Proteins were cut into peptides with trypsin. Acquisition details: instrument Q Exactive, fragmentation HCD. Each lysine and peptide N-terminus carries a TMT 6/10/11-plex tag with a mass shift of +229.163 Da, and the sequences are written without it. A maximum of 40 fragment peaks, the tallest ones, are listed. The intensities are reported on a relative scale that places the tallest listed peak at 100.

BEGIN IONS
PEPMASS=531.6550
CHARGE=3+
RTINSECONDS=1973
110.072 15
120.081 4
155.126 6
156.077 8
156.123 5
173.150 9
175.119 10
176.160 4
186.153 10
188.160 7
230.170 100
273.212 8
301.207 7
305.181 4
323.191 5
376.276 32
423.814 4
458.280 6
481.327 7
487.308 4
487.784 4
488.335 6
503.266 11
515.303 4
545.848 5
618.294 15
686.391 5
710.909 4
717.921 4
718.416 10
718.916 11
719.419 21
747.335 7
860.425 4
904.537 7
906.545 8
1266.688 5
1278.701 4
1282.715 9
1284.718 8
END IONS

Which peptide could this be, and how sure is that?
ASDDELKK [99%]

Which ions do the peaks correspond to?
y1 = 376.28 | y3^2+ = 423.81 | y4^2+ = 488.34 | y5^2+ = 545.85 | b1 = 301.21 | b3 = 503.27 | b4 = 618.29 | b5 = 747.34 | b6 = 860.43 | a1 = 273.21 | intact tag = 230.17

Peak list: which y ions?
y1, y3, y4 and y5.

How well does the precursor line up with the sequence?
With a calculated m/z of 531.6536, the error comes to +2.6 ppm.

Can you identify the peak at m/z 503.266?
The ion at m/z 503.266 is b3, corresponding to the first 3 residues (ASD), charge 1+.